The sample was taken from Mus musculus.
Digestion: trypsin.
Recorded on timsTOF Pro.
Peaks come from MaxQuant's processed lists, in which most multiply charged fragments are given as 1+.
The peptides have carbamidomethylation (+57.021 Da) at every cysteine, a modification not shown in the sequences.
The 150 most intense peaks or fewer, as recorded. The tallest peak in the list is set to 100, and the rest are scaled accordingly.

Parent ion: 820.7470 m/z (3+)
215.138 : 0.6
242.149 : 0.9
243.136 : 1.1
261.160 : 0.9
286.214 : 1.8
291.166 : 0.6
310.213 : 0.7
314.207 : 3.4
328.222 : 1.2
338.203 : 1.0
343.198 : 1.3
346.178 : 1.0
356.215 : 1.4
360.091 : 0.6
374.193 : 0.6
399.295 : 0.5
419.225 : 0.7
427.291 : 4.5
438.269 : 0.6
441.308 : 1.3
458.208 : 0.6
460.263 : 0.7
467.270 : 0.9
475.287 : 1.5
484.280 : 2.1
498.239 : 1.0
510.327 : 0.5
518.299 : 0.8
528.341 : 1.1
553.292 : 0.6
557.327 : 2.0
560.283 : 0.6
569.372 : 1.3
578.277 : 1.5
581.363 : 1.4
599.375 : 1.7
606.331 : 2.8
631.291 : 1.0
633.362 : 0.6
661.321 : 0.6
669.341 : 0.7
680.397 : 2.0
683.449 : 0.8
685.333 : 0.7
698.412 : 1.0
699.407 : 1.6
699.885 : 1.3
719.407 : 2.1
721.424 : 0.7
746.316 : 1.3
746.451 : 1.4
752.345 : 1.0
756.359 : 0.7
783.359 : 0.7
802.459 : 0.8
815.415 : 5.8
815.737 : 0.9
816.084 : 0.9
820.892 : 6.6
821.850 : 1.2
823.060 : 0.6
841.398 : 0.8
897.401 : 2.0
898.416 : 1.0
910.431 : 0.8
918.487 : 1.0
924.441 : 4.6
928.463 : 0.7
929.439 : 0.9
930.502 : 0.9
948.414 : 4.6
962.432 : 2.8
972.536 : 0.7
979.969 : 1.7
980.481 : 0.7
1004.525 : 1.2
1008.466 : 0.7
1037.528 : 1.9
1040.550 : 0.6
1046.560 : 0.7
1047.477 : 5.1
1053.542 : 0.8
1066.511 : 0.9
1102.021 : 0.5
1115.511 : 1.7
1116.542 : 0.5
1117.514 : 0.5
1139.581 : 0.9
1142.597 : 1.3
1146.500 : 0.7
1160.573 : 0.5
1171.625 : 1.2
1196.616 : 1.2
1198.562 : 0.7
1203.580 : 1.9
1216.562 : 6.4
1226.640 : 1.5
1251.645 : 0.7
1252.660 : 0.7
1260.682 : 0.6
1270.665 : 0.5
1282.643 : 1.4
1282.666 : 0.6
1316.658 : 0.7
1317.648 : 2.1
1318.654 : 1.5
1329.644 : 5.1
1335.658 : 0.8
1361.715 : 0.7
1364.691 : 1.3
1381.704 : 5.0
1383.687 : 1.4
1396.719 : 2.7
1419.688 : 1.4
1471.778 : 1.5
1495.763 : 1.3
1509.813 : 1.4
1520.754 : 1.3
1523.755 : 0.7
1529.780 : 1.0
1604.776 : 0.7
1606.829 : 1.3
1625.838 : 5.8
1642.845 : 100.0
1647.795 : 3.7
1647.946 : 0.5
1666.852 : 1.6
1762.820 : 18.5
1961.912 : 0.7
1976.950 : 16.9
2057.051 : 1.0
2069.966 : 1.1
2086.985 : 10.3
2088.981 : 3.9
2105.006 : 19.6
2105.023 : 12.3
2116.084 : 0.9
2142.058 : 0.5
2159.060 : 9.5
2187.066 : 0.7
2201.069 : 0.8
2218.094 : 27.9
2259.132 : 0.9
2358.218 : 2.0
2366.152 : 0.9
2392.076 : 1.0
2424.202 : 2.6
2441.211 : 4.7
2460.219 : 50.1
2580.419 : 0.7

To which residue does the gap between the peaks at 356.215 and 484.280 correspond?
That is a gap of 128.065, so it matches glutamine (Q) (residue mass 128.059).

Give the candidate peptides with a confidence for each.
ELIQK[+86.0368]DDITASLVTTDHSEMK
Match confidence: very likely

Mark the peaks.
215.138 is a(2), 243.136 is b(2), 314.207 is internal-LVT, 328.222 is a(3), 338.203 is b(3)-H2O, 356.215 is b(3), 484.280 is b(4), 569.372 is internal-LIQK[+86.0368], 631.291 is y(5), 680.397 is b(5)-H2O, 698.412 is b(5), 746.316 is y(6), 928.463 is b(7), 948.414 is y(8), 979.969 is y(17)-H2O++, 1047.477 is y(9), 1142.597 is b(9), 1160.573 is y(10), 1196.616 is b(10)-NH3, 1282.643 is b(11)-H2O, 1396.719 is b(12)-NH3, 1419.688 is y(13), 1647.795 is y(15), 1762.820 is y(16), 1976.950 is y(17), 2086.985 is y(18)-H2O, 2105.006 is y(18), 2201.069 is y(19)-NH3, 2218.094 is y(19), 2460.219 is precursor